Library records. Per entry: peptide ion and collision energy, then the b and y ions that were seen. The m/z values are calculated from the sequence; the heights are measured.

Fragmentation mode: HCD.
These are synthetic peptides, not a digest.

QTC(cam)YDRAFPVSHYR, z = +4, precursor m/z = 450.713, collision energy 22
175.119	5	y1
230.114	3	b2
238.124	8	y3++
281.640	9	y4++
338.182	7	y2
378.205	9	y9+++
379.701	49	y6++
416.548	48	y10+++
453.235	6	y7++
470.902	100	y11+++
475.241	13	y3
488.754	5	y8++
521.724	6	b8++
524.245	63	y12+++
557.928	14	y13+++
562.273	41	y4
624.318	6	y10++
661.342	7	y5
705.849	5	y11++
758.394	14	y6

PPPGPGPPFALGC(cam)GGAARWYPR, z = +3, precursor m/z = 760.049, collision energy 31
175.119	6	y1
195.113	27	b2
272.172	4	y2
349.187	11	b4
435.235	2	y3
503.261	3	b6
517.270	1	y9++
621.314	3	y4
625.796	2	y11++
682.338	5	y12++
717.857	6	y13++
791.391	2	y14++
839.917	15	y15++
844.435	2	b9
888.444	24	y16++
915.472	3	b10
916.954	13	y17++
922.457	2	b19++
965.481	17	y18++
993.991	22	y19++
1003.988	3	b20++
1028.556	2	b11
1042.518	100	y20++
1091.044	7	y21++

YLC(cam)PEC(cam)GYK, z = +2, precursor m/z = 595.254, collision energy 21
147.113	3	y1
277.155	49	b2
310.176	1	y2
367.198	2	y3
377.165	1	y6++
437.185	58	b3
457.181	95	y7++
513.723	8	y8++
527.228	3	y4
656.271	2	y5
663.281	1	b5
753.324	96	y6
823.311	1	b6
880.333	1	b7
913.354	100	y7
1026.438	4	y8
1043.396	2	b8